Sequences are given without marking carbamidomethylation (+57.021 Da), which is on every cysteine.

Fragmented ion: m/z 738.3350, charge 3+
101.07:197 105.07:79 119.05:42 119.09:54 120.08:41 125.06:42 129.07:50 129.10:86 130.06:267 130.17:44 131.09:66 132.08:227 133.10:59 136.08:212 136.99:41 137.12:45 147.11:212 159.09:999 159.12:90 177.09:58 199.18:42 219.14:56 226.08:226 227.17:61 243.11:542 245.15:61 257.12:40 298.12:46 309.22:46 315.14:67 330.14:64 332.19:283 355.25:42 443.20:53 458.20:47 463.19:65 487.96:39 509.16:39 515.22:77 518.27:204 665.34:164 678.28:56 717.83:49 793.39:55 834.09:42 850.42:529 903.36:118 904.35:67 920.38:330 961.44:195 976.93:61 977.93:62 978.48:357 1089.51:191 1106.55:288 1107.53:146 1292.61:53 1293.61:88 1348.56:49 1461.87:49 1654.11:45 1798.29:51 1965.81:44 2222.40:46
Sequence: NQSQGYNQWQQGQFWGQK via the M+1 peak [strong, 90%]
Modifications: none | Elemental formula: C98H134N30O30 | Monoisotopic mass: 2210.9882 Da | Matched intensity: 69% | Protein match: Heterogeneous nuclear ribonucleoprotein U (HNRNPU, Q00839) | Species: Homo sapiens
What each peak is: 101.07 is Imm-Q | 120.08 is Imm-F | 129.10 is y1-H2O | 136.08 is Imm-Y | 147.11 is y1 | 159.09 is Imm-W | 226.08 is b2-NH3 | 243.11 is b2 | 257.12 is int. QQ | 315.14 is int. QW | 330.14 is b3 | 332.19 is y3 | 443.20 is int. QWQ | 458.20 is b4 | 463.19 is int. QGYN | 515.22 is b5 | 518.27 is y4 | 665.34 is y5 | 678.28 is b6 | 793.39 is y6 | 850.42 is y7 | 903.36 is b8-NH3 | 920.38 is b8 | 961.44 is y8-NH3 | 976.93 is y16-NH3++ | 978.48 is y8 | 1089.51 is y9-NH3 | 1292.61 is y10 | 1293.61 is y10 isotope

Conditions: Biological source: Homo sapiens. Proteolysis was carried out with trypsin. Acquired with HCD fragmentation.